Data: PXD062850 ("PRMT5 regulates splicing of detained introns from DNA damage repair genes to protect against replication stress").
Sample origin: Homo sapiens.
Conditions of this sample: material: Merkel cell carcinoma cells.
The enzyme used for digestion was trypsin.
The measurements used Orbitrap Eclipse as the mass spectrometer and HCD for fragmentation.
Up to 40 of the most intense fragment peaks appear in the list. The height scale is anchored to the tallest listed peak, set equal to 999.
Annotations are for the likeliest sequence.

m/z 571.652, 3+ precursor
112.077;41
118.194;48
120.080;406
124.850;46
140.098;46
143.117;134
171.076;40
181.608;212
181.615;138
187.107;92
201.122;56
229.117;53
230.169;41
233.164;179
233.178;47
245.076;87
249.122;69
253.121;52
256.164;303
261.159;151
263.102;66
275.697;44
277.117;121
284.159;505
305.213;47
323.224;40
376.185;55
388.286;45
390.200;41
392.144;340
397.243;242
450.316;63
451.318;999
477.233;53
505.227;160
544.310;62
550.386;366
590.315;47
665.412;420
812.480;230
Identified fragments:
mz,ion
451.318,y1
550.386,y2
275.697,y2 2+
665.412,y3
812.480,y4
171.076,b2
284.159,b3
397.243,b4
544.310,b5
256.164,a3
201.122,int(DI-CO)
229.117,int(DI)
233.164,int(LF-CO)
245.076,int(ED)
249.122,int(FE-CO)
261.159,int(LF)
263.102,int(FD)
277.117,int(FE)
376.185,int(DIF)
390.200,int(LFE)
392.144,int(FED)
505.227,int(LFED)
120.080,Imm-F
305.213,whole tag
Candidate peptides:
* [Acetyl]-AGILFEDIFDVK[TMTpro] - 0.99
Modifications: acetylation on the N-terminus and a TMTpro tag on K12
Chemical formula: C75[13C]7H126N14[15N]2O23
Monoisotopic mass: 1711.9357 Da